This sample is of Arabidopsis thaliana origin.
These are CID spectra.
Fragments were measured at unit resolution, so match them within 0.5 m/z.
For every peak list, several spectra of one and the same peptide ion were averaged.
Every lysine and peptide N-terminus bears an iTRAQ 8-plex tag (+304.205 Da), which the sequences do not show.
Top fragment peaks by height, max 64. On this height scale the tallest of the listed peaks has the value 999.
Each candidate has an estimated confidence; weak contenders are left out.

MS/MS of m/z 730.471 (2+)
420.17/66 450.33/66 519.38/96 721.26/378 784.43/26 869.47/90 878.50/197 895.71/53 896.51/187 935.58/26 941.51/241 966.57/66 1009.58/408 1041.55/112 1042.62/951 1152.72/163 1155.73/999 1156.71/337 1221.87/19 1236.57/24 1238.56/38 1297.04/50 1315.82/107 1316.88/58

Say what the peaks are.
b2 519.38, precursor-H2O^2+ 721.26, b5-H2O 878.50, b5 896.51, y5 941.51, b6 1009.58, y6 1042.62

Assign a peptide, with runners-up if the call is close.
ITYTLIK
Estimated confidence: strong, 95%

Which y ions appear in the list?
y5 and y6.

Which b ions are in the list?
b2, b5 and b6.